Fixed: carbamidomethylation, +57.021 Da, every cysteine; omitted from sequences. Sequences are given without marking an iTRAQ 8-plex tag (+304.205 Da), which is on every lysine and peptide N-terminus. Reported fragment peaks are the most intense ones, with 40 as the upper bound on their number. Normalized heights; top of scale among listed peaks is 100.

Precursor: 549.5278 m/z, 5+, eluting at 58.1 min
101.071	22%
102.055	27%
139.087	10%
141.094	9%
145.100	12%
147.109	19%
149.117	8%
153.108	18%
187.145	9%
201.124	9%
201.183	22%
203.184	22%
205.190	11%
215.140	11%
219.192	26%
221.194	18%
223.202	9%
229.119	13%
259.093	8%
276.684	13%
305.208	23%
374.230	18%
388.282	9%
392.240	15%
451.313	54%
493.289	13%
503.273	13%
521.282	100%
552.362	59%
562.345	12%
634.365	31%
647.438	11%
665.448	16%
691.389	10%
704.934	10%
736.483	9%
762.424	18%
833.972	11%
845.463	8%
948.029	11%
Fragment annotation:
451.31  y1 +K
552.36  y2 +T
276.68  y2(2+)
665.45  y3 +L
736.48  y4 +A
392.24  b1 +S
521.28  b2 +E
634.37  b3 +I
762.42  b4 +Q
704.93  b7(2+) +TLK
833.97  b9(2+) +EE
948.03  b11(2+) +VE
647.44  y3-H2O
503.27  b2-H2O
845.46  b5-H2O
493.29  a2
562.35  internal KE
691.39  internal KEE
101.07  immonium Q
102.06  immonium E
305.21  intact tag
Candidate: SEIQTLKEEVELALTK - 0.99
Mods: only the fixed ones
Formula: C101[13C]21H211N28[15N]3O38
Precursor error: -4.4 ppm
Measured neutral mass: 2742.603 Da

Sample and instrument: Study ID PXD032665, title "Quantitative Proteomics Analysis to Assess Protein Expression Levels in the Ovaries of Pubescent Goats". Taxon: Capra hircus. Proteins were cut into peptides with trypsin. Instrument: Q Exactive HF.